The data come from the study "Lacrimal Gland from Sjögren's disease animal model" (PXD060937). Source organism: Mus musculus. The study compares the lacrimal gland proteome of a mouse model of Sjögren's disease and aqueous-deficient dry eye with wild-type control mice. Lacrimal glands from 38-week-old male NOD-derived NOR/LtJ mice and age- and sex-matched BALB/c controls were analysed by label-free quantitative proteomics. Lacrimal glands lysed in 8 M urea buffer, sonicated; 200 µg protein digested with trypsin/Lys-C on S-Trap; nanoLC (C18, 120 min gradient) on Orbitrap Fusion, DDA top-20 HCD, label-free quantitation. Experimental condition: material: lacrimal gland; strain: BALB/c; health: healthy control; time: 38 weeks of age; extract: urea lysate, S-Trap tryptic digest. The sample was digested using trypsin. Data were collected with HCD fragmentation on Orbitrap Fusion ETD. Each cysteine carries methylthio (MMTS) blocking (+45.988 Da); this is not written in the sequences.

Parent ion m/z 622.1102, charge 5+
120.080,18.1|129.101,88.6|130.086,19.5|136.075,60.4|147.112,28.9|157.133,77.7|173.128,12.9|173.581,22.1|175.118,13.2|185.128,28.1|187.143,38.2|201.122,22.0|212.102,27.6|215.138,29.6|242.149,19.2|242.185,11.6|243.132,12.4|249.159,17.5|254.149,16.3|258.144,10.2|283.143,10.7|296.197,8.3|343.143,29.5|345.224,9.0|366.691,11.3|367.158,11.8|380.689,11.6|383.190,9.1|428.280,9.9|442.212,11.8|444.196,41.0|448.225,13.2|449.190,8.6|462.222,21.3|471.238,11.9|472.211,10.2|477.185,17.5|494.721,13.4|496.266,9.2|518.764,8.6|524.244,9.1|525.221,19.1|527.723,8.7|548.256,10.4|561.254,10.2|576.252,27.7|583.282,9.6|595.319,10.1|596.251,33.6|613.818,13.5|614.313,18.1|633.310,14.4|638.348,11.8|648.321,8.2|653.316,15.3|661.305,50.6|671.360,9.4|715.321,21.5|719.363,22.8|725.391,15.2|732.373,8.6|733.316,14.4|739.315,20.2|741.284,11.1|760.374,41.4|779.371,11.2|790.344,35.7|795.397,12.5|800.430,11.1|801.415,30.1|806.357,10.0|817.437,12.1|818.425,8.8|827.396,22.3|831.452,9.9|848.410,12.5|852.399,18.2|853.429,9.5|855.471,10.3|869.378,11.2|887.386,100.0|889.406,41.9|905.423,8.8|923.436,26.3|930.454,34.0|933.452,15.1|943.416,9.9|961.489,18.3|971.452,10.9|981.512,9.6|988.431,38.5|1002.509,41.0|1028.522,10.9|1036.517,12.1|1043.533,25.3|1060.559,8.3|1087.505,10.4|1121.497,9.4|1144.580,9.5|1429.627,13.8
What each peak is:
- 129.101: y1-H2O
- 130.086: y1-NH3
- 136.075: imm(Y)
- 147.112: y1
- 157.133: a2
- 173.128: int. LS-CO
- 185.128: b2
- 187.143: int. TL-CO
- 201.122: int. LS
- 212.102: int. PN
- 215.138: int. TL
- 242.185: int. LK
- 243.132: int. LE
- 254.149: b3-H2O
- 258.144: y2-NH3
- 343.143: int. PNM
- 367.158: y6++
- 380.689: b7++
- 442.212: int. PNMV
- 444.196: y8++
- 462.222: b8++
- 471.238: int. KPNM
- 477.185: int. SDHH
- 494.721: y9++
- 518.764: b9++
- 524.244: b5
- 525.221: y4
- 583.282: b10++
- 596.251: y5
- 633.310: a6
- 653.316: b12-H2O++
- 661.305: b6
- 715.321: y13++
- 732.373: a7
- 733.316: y6
- 760.374: b7
- 779.371: y14++
- 827.396: y15-NH3++
- 869.378: y8-H2O
- 887.386: y8
- 905.423: b8-H2O
- 923.436: b8
- 988.431: y9
- 1036.517: b9
- 1087.505: y10
- 1429.627: y13
Sequence: ALSDHHVYLEGTLLKPNMVTPGHACTQK, 99%
Formula: C135H216N38O40S3
Theoretical neutral mass: 3105.5198 Da
Precursor error: -1.7 ppm
Backbone bonds with an ion: 16 of 27
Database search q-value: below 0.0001
Residues whose order the peaks leave open: A1-L2, S3-H5, G11-L14, P16-M18, P21-G22, C25-Q27
Probable co-eluting peptide: ALVLETLNESR (2+), giving y1 175.118, y6 719.363, y7 848.410, y8 961.489, y9 1060.559